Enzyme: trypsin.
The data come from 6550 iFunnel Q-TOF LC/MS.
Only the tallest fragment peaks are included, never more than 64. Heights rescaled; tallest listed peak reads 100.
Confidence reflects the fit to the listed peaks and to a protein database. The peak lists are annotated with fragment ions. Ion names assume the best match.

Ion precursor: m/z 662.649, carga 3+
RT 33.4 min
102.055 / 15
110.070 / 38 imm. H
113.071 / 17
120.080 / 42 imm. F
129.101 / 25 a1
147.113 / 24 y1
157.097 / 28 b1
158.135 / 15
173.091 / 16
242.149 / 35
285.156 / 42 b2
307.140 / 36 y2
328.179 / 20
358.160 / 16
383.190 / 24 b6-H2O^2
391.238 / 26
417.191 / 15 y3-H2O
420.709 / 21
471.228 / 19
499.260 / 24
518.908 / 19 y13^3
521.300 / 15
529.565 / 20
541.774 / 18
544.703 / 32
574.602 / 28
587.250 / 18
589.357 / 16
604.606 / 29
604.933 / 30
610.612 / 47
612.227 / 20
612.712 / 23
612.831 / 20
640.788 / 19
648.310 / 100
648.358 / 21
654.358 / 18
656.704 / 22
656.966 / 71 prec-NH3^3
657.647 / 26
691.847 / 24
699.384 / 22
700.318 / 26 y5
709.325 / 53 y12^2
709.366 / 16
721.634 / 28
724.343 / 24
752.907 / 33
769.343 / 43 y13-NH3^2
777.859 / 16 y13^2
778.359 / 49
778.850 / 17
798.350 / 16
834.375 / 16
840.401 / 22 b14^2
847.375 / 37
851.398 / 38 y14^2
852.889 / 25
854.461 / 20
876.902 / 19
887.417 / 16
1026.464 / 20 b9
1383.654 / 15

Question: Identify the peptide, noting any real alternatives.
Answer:
  [+43.0058]-LQFHDVAGDIFHQQC[+57.0215]K, 0.85